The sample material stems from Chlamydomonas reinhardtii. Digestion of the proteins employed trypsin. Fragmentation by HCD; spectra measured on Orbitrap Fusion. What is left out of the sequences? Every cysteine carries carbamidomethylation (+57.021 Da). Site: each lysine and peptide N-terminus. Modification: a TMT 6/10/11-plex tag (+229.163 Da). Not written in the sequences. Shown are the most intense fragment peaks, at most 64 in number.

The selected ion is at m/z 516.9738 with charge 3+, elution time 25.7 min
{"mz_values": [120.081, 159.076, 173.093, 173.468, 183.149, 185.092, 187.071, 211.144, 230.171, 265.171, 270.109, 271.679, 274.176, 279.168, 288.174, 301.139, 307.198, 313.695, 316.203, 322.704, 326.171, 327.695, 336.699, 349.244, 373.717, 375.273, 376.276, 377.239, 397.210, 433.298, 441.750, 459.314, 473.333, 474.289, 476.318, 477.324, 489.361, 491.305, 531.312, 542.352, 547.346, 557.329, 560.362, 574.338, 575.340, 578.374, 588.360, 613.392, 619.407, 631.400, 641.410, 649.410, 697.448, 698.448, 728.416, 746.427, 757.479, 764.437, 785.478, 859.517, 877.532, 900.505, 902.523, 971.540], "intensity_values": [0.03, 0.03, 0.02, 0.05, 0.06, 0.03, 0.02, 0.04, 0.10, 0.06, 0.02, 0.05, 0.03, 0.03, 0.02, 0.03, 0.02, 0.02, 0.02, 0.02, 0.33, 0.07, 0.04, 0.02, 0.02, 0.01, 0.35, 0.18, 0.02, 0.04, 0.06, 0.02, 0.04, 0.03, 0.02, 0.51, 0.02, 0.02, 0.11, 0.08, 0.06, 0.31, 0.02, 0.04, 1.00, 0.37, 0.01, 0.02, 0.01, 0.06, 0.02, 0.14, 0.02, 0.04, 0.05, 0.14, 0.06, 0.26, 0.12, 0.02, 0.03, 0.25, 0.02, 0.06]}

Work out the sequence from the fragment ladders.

The precursor ion at m/z 516.9738 carries charge 3+, so its neutral mass is 1547.900 Da.

Stepping through the y ions from the C-terminus, beginning from water plus a proton (19.018):
y1 376.276: +357.258 = K(+229.16)
y2 477.324: +101.048 = T
y3 578.374: +101.050 = T
y4 649.410: +71.036 = A
y5 764.437: +115.027 = D
Difference between MH+ and the last y ion: 784.47 = residues not identified by this step

b series (read from the N-terminus; start 1.007, a proton):
b1 377.239: +376.232 = F with the terminal +229.16
b2 474.289: +97.050 = P
b3 575.340: +101.051 = T
b5 785.478: +210.138 = maybe L/I + P; order not shown
b6 900.505: +115.027 = D
b7 971.540: +71.035 = A
From the last b ion up to MH+ less water: 559.36 = residues not identified by this step

Sequence with mass gaps: FPT[210.138]DATTK.

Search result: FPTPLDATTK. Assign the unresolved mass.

210.138 = PL (calculated 210.137)
The whole peptide comes to 1547.896 Da, against 1547.900 measured.

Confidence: high
Marked peaks:
- immonium F, 120.081
- int DA-CO, 159.076
- int AT, 173.093
- int PL-CO, 183.149
- int DA, 187.071
- int PL, 211.144
- whole tag, 230.171
- y4-H2O++, 316.203
- int PLD, 326.171
- a1+, 349.244
- y5-H2O++, 373.717
- y1+, 376.276
- b1+, 377.239
- int PLDA, 397.210
- y2-H2O+, 459.314
- b2+, 474.289
- y2+, 477.324
- a3+, 547.346
- b3-H2O+, 557.329
- y3-H2O+, 560.362
- b3+, 575.340
- y3+, 578.374
- y4-H2O+, 631.400
- y4+, 649.410
- y5-H2O+, 746.427
- a5+, 757.479
- y5+, 764.437
- b5+, 785.478
- y6-H2O+, 859.517
- b6+, 900.505
- b7+, 971.540